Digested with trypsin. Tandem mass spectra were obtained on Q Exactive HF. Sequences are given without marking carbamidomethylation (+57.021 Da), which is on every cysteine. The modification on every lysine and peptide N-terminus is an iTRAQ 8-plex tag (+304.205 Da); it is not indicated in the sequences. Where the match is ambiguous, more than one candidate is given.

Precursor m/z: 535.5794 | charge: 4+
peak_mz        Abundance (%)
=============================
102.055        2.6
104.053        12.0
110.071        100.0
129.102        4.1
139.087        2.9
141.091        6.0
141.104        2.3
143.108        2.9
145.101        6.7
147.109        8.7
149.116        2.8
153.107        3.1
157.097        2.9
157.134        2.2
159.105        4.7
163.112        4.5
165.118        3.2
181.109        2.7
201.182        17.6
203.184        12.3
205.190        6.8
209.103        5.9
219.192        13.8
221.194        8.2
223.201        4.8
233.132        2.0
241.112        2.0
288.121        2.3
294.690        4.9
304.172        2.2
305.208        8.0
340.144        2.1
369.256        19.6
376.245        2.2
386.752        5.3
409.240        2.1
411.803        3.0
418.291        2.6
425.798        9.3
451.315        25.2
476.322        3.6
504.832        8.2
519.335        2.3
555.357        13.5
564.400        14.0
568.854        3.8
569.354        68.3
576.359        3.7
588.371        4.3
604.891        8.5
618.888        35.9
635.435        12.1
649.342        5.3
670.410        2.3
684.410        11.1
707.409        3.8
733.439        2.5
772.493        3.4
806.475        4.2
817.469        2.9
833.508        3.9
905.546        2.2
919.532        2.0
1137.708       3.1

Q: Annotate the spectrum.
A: y1 (451.32); y2 (564.40); y3 (635.44); y4 (772.49); y4(2+) (386.75); b1(2+) (369.26); b2(2+) (425.80); b3(2+) (476.32); b4(2+) (504.83); b5 (1137.71); b5(2+) (569.35); b6(2+) (618.89); b7(2+) (684.41); internal HA-28 (181.11); internal HA (209.10); internal MHA (340.14); imm(E) (102.06); imm(M) (104.05); imm(H) (110.07); tag ion (305.21)

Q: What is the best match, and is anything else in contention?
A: KITGEVMHALK, very strong

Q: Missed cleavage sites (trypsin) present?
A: 1, C-terminal to K1.